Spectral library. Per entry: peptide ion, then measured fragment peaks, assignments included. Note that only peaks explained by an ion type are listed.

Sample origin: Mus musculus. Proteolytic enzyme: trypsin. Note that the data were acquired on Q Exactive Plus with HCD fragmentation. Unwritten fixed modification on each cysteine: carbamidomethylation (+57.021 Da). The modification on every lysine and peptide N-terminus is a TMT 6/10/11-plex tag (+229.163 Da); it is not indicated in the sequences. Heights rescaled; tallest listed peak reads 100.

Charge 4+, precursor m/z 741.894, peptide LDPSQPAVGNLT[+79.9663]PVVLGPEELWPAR
101.0715	26	imm(Q)
102.0556	10	imm(E)
141.1022	13	internal PA-CO
155.0818	8	internal GP
159.0916	18	imm(W)
169.0975	20	internal PA
169.1337	32	internal PV-CO
175.1195	22	y1+
197.1288	16	internal PV
199.1082	9	internal PE-CO
227.1020	16	internal PE
230.1704	24	intact tag
268.1663	7	internal PAV
284.1248	9	internal GPE
296.1964	9	internal PVV
326.1819	11	y3-NH3+
343.2093	50	y3+
343.2545	10	b1+
356.1441	12	internal PEE
458.2812	88	b2+
499.2571	18	y8++
529.2889	35	y4+
555.3302	10	b3+
624.3578	35	b4-H2O+
642.3713	45	b4+
752.4089	7	b5-H2O+
770.4255	100	b5+
900.4611	12	y7+
938.5079	16	b7+
997.5118	36	y8+
1037.5802	14	b8+
1054.5312	58	y9+
1167.6210	38	y10+
1266.6902	16	y11+
1462.7885	9	y13+
Certainty: 98%

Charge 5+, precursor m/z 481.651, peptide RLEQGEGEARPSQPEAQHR
101.0713	17	imm(Q)
102.0553	11	imm(E)
110.0715	68	imm(H)
112.0872	10	imm(R-NH3)
175.1188	46	y1+
230.1699	26	intact tag
312.1773	21	y2+
369.1866	13	y6++
407.2429	8	b5++
412.2318	13	internal ARPS
440.2339	23	y3+
452.5809	12	b10+++
478.2486	9	prec-NH3^5
494.2431	8	y4-NH3+
500.2778	8	b7++
511.2734	48	y4+
513.9413	47	b12+++
556.6270	100	b13+++
564.7976	13	b8++
622.3029	8	y5-H2O+
631.9913	23	b15+++
640.3164	15	y5+
737.3669	14	y6+
Certainty: 99%

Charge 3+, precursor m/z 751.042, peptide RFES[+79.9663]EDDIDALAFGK
120.0810	24	imm(F)
157.1335	6	internal AL-CO
185.1286	5	internal AL
230.1701	25	intact tag
290.6865	5	y3++
300.1557	4	internal IDA
331.6943	9	b3++
366.2056	11	b4-H3PO4++
376.2755	27	y1+
386.2702	4	b1+
430.7271	11	b5-H3PO4++
433.2973	88	y2+
488.2398	24	b6-H3PO4++
537.2327	17	b6++
545.7537	62	b7-H3PO4++
580.3658	100	y3+
585.7370	4	b7-H2O++
594.7422	38	b7++
602.2952	8	b8-H3PO4++
651.4016	95	y4+
659.8092	86	b9-H3PO4++
662.3834	5	b3+
695.3278	57	b10-H3PO4++
699.7930	7	b9-H2O++
708.7975	56	b9++
718.3795	5	prec-H3PO4+++
731.4058	4	b4-H3PO4+
735.3083	4	b10-H2O++
744.3157	39	b10++
764.4877	22	y5+
787.3843	12	b12-H3PO4++
800.8589	7	b11++
835.5238	16	y6+
950.5494	13	y7+
1063.6406	4	y8+
1090.5002	6	b7-H3PO4+
1318.6136	6	b9-H3PO4+
1389.6479	7	b10-H3PO4+
Certainty: 99%

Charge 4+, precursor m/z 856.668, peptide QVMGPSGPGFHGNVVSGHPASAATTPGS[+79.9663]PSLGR
110.0716	100	imm(H)
120.0811	11	imm(F)
141.1023	11	internal PA-CO
169.0972	14	internal PA
175.1191	12	y1+
230.1701	15	intact tag
232.1404	14	y2+
238.1184	9	internal PAS-H2O
256.1288	16	internal PAS
327.1660	12	internal PASA
358.2288	14	b1+
398.2037	12	internal PASAA
425.6935	11	y8++
457.2972	18	b2+
529.3093	96	y5+
588.3374	20	b3+
645.3593	22	b4+
658.9979	25	b18+++
662.8367	20	b11++
691.3480	16	b12++
715.0273	24	b20+++
744.0382	16	b21+++
748.3695	27	b13++
752.4042	71	y8-H3PO4+
767.7197	14	b22+++
791.4006	18	b23+++
797.9029	30	b14++
829.4423	15	b6+
847.4307	38	b15++
850.3806	32	y8+
852.4041	9	prec-NH3++++
886.4634	23	b7+
890.9546	8	b16++
910.4589	21	b17-H2O++
919.4645	38	b17++
954.5001	27	y10-H3PO4+
987.9932	44	b18++
1025.5358	19	y11-H3PO4+
1040.5397	12	b9+
1052.4769	12	y10+
1096.5668	10	y12-H3PO4+
1123.5172	11	y11+
1183.6051	20	y13-H3PO4+
1187.6094	19	b10+
1281.5833	9	y13+
1351.6956	16	y15-H3PO4+
Certainty: 99%

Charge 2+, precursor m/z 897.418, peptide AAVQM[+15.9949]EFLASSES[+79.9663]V
101.0714	17	imm(Q)
102.0554	29	imm(E)
120.0811	100	imm(F)
187.1080	92	y2-H3PO4+
199.0714	21	internal SE-H2O
217.0822	22	internal SE
230.1704	74	intact tag
277.0857	23	internal M[+15.9949]E
285.0851	18	y2+
301.2082	17	b1+
316.1508	28	y3-H3PO4+
372.2445	38	b2+
403.1825	37	y4-H3PO4+
414.1274	13	y3+
471.3133	59	b3+
490.2145	46	y5-H3PO4+
501.1589	12	y4+
561.2501	22	y6-H3PO4+
599.3720	74	b4+
682.4098	12	b5-CH4SO+
746.4101	21	b5+
811.4527	37	b6-CH4SO+
847.4517	13	a6+
875.4498	91	b6+
958.5198	46	b7-CH4SO+
994.5259	15	a7+
1022.5184	76	b7+
1071.6061	36	b8-CH4SO+
1107.6050	12	a8+
1135.6016	51	b8+
1142.6440	31	b9-CH4SO+
1206.6429	38	b9+
1293.6736	14	b10+
Certainty: 98%